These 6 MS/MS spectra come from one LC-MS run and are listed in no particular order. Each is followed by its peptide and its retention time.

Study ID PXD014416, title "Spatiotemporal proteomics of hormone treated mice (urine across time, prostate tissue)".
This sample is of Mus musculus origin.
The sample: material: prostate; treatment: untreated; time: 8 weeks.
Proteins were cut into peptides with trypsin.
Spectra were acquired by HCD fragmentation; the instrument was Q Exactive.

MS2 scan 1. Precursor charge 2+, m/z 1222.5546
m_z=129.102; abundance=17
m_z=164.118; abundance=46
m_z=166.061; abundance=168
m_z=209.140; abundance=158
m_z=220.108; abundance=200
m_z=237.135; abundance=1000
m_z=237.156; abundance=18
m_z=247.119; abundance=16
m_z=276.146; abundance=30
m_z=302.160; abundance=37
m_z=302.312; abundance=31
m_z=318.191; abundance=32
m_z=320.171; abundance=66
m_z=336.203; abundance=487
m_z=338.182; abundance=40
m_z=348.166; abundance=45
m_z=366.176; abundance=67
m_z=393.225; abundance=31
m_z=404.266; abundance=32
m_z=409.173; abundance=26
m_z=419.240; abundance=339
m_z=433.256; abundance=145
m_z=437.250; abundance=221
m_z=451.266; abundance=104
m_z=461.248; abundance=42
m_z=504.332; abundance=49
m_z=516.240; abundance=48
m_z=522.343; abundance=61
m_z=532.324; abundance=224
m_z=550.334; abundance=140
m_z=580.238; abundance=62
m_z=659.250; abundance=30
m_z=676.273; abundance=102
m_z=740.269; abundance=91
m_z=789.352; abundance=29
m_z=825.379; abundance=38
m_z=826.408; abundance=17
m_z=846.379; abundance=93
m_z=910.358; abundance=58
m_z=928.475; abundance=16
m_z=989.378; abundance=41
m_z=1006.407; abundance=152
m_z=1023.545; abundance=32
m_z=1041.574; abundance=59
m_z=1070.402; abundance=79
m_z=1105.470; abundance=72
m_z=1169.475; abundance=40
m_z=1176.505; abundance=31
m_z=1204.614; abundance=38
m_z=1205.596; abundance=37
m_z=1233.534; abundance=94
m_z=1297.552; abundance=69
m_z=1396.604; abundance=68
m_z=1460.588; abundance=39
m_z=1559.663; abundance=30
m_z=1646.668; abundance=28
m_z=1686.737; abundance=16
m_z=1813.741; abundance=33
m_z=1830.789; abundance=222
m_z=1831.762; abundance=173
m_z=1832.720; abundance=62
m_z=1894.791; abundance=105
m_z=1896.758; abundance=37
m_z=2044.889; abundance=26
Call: VHVTLPSSYYGAVC[Carbamidomethyl]GLC[Carbamidomethyl]GNM[Oxidation]DK (firm)
Fragment annotation:
- 409.173: y3 +M[Oxidation]DK
- 580.238: y5 +GN
- 740.269: y6 +C[Carbamidomethyl]
- 1070.402: y9 +C[Carbamidomethyl]GL
- 1169.475: y10 +V
- 1297.552: y12 +GA
- 1460.588: y13 +Y
- 1894.791: y17
- 237.135: b2 +VH
- 336.203: b3 +V
- 437.250: b4 +T
- 550.334: b5 +L
- 1204.614: b11
- 129.102: y1-H2O
- 516.240: y5-CH4SO
- 676.273: y6-CH4SO
- 789.352: y7-CH4SO
- 846.379: y8-CH4SO
- 1006.407: y9-CH4SO
- 1105.470: y10-CH4SO
- 1176.505: y11-CH4SO
- 1233.534: y12-CH4SO
- 1396.604: y13-CH4SO
- 1559.663: y14-CH4SO
- 318.191: b3-H2O
- 419.240: b4-H2O
- 532.324: b5-H2O
- 209.140: a2
- 522.343: a5
- 320.171: internal HVT-H2O
- 338.182: internal HVT
- 451.266: internal HVTL
Recorded at 68.8 min

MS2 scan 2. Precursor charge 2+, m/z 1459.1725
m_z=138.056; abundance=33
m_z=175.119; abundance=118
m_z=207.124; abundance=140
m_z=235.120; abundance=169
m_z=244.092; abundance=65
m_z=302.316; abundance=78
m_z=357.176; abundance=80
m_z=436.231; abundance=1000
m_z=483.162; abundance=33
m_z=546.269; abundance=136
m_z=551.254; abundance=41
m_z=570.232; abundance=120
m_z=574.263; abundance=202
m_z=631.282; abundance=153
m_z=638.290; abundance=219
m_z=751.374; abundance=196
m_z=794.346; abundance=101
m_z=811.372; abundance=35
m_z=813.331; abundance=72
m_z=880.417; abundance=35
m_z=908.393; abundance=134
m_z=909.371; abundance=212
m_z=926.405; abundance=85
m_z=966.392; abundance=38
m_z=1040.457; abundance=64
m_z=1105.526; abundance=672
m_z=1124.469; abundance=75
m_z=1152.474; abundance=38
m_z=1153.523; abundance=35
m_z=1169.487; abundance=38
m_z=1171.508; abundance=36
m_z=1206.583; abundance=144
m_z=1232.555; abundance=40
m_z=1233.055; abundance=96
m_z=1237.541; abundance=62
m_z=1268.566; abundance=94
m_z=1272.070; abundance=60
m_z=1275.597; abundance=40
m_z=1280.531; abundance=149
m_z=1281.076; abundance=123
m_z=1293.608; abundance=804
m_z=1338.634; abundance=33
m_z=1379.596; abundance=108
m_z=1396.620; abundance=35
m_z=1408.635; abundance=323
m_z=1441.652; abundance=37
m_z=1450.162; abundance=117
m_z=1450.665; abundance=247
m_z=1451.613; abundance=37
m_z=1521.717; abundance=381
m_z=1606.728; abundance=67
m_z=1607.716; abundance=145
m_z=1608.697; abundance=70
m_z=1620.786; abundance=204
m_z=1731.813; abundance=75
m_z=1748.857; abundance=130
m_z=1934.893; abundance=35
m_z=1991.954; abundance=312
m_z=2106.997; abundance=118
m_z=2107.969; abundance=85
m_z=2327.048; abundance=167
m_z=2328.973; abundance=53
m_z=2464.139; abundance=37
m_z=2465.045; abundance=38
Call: QDLPHGYDGWQVLDSTPQEISDGGFR (firm)
Fragment annotation:
- 175.119: y1 +R
- 436.231: y4 +GGF
- 551.254: y5 +D
- 638.290: y6 +S
- 751.374: y7 +I
- 880.417: y8 +E
- 1105.526: y10 +PQ
- 1206.583: y11 +T
- 1293.608: y12 +S
- 1408.635: y13 +D
- 1521.717: y14 +L
- 1620.786: y15 +V
- 1748.857: y16 +Q
- 1934.893: y17 +W
- 1991.954: y18 +G
- 2106.997: y19 +D
- 2327.048: y21 +GY
- 2464.139: y22 +H
- 1232.555: y22++
- 1281.076: y23++ +P
- 244.092: b2 +QD
- 357.176: b3 +L
- 811.372: b7
- 926.405: b8 +D
- 1169.487: b10 +GW
- 1396.620: b12 +QV
- 1275.597: y12-H2O
- 1731.813: y16-NH3
- 1272.070: y23-H2O++
- 574.263: b5-NH3
- 631.282: b6-NH3
- 794.346: b7-NH3
- 908.393: b8-H2O
- 909.371: b8-NH3
- 966.392: b9-NH3
- 1152.474: b10-NH3
- 1280.531: b11-NH3
- 1379.596: b12-NH3
- 1606.728: b14-H2O
- 1607.716: b14-NH3
- 2465.045: b22-NH3
- 1233.055: b22-NH3++
- 1450.162: parent-H2O++
- 1450.665: parent-NH3++
- 207.124: internal PH-CO
- 235.120: internal PH
- 570.232: internal PHGYD
Recorded at 87.5 min

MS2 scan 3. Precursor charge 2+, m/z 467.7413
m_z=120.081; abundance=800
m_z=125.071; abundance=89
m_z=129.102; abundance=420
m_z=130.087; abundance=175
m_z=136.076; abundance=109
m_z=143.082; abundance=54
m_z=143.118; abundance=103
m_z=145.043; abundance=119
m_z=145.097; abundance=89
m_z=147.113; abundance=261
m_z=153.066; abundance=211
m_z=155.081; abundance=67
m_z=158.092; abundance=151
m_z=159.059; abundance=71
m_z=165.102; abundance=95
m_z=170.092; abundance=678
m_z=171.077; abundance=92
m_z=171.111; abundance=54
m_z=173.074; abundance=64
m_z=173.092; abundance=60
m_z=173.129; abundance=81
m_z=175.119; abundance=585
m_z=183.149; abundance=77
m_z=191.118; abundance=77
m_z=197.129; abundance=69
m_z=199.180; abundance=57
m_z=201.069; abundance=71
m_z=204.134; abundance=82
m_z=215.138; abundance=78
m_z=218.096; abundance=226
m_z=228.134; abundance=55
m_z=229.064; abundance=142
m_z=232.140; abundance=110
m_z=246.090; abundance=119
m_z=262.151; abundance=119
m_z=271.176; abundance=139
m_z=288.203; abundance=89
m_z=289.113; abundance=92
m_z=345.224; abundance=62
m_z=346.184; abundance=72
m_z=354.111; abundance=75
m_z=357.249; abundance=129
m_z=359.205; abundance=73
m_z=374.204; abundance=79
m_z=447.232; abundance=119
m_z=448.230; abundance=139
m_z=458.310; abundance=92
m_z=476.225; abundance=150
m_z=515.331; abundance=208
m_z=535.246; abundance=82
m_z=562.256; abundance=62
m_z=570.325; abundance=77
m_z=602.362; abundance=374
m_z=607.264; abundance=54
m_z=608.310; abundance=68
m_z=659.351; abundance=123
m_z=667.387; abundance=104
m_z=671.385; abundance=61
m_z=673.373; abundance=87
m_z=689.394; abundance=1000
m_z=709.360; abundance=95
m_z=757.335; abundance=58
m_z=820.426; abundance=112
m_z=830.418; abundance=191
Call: NMSSGGILR (firm)
Fragment annotation:
- 175.119: y1 +R
- 288.203: y2 +L
- 458.310: y4 +GI
- 515.331: y5 +G
- 602.362: y6 +S
- 689.394: y7 +S
- 820.426: y8 +M
- 246.090: b2 +NM
- 158.092: y1-NH3
- 271.176: y2-NH3
- 671.385: y7-H2O
- 229.064: b2-NH3
- 218.096: a2
- 228.134: internal GGI
- 289.113: internal SSGG
Recorded at 30.7 min

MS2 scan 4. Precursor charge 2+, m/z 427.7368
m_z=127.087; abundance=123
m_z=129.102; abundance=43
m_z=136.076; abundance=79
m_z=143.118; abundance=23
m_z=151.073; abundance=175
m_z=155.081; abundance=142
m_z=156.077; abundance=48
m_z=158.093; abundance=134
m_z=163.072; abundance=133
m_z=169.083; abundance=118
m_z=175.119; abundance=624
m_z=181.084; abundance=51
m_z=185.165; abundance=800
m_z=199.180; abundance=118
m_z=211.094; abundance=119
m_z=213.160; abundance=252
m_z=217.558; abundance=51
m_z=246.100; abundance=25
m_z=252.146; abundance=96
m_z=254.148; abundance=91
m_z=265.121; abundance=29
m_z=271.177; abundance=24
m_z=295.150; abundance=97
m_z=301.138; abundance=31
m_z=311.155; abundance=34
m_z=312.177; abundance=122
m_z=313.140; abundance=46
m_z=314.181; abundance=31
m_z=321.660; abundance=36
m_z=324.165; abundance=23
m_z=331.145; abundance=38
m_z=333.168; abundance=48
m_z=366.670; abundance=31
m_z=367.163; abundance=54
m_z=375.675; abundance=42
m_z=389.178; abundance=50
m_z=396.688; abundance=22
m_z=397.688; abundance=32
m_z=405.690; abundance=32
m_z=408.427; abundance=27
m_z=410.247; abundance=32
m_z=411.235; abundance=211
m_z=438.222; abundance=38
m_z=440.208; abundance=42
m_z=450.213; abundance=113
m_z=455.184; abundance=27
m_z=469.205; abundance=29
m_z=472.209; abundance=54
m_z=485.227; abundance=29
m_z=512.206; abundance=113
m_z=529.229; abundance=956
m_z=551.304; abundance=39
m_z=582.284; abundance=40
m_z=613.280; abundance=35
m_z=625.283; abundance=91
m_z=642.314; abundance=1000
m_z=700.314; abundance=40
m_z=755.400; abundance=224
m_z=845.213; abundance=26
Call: VLIGC[Carbamidomethyl]HR (firm)
Fragment annotation:
- 175.119: y1 +R
- 312.177: y2 +H
- 472.209: y3 +C[Carbamidomethyl]
- 529.229: y4 +G
- 265.121: y4++
- 642.314: y5 +I
- 321.660: y5++
- 755.400: y6 +L
- 213.160: b2 +VL
- 158.093: y1-NH3
- 295.150: y2-NH3
- 455.184: y3-NH3
- 512.206: y4-NH3
- 625.283: y5-NH3
- 185.165: a2
- 331.145: internal IGC[Carbamidomethyl]
Recorded at 16.7 min

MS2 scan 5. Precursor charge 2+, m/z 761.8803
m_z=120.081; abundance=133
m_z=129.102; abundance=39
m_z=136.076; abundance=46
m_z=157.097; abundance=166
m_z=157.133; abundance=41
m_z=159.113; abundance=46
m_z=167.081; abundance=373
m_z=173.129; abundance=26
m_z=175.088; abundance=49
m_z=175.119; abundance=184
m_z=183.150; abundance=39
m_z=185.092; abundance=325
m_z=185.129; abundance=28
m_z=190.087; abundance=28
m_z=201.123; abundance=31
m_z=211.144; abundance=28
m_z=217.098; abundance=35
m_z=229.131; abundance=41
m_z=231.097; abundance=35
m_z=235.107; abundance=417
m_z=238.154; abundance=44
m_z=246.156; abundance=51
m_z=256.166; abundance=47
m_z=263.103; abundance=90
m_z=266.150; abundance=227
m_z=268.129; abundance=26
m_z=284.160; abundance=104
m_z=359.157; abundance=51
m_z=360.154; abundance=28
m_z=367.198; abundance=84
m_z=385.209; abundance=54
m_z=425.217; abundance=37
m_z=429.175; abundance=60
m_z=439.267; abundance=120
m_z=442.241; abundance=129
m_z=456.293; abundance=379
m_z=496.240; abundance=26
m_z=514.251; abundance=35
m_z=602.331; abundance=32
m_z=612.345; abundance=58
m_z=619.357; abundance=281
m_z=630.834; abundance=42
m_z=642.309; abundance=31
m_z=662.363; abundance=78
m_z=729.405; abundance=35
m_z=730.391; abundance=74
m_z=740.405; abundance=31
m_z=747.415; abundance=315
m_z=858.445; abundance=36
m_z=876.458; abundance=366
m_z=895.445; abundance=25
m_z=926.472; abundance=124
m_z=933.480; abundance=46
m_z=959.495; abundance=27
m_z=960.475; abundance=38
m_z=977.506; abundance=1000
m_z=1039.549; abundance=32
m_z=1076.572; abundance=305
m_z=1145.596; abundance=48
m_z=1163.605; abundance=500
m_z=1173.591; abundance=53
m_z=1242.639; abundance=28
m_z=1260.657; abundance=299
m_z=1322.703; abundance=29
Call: DFPSVTEQYPIAR (firm)
Fragment annotation:
- 175.119: y1 +R
- 246.156: y2 +A
- 456.293: y4 +PI
- 619.357: y5 +Y
- 747.415: y6 +Q
- 876.458: y7 +E
- 977.506: y8 +T
- 1076.572: y9 +V
- 1163.605: y10 +S
- 1260.657: y11 +P
- 630.834: y11++
- 263.103: b2 +DF
- 360.154: b3 +P
- 229.131: y2-NH3
- 439.267: y4-NH3
- 602.331: y5-NH3
- 730.391: y6-NH3
- 858.445: y7-H2O
- 959.495: y8-H2O
- 960.475: y8-NH3
- 1145.596: y10-H2O
- 1242.639: y11-H2O
- 429.175: b4-H2O
- 235.107: a2
- 157.097: internal PS-CO
- 157.133: internal IA-CO
- 167.081: internal PS-H2O
- 173.129: internal VT-CO
- 183.150: internal PI-CO
- 185.092: internal PS
- 185.129: internal IA
- 201.123: internal VT
- 211.144: internal PI
- 231.097: internal TE
- 266.150: internal PSV-H2O
- 284.160: internal PSV
- 359.157: internal TEQ
- 385.209: internal PSVT
- 514.251: internal PSVTE
- 642.309: internal PSVTEQ
- 120.081: imm(F)
- 136.076: imm(Y)
Recorded at 62.7 min

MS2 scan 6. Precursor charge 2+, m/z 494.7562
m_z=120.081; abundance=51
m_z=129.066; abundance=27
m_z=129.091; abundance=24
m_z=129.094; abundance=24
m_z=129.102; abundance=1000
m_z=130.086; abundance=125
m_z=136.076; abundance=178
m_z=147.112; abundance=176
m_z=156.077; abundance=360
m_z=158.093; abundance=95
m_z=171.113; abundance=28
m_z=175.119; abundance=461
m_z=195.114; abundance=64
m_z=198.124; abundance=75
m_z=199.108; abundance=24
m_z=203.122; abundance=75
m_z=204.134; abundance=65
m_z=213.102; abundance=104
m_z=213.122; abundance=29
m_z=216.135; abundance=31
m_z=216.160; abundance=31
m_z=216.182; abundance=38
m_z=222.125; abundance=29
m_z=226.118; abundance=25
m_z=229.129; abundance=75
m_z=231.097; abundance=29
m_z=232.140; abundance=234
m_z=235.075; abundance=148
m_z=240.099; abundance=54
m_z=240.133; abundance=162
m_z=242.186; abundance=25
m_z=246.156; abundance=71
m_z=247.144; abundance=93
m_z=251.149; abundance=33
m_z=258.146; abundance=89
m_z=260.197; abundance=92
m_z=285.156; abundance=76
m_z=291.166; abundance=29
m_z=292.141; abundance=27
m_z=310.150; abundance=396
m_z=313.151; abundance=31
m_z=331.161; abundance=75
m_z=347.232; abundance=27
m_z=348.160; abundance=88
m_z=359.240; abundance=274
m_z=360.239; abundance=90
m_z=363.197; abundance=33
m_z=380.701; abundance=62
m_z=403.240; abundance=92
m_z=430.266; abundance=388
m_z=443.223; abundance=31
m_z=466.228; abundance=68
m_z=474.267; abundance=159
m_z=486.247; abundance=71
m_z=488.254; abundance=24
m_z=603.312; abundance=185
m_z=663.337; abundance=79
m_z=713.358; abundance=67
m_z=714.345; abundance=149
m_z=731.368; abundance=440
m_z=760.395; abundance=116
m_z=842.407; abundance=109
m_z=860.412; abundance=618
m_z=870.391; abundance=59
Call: KEQEDLAR (firm)
Fragment annotation:
- 175.119: y1 +R
- 246.156: y2 +A
- 359.240: y3 +L
- 474.267: y4 +D
- 603.312: y5 +E
- 731.368: y6 +Q
- 860.412: y7 +E
- 258.146: b2 +KE
- 158.093: y1-NH3
- 229.129: y2-NH3
- 713.358: y6-H2O
- 714.345: y6-NH3
- 842.407: y7-H2O
- 240.133: b2-H2O
- 486.247: parent-NH3++
Recorded at 10.9 min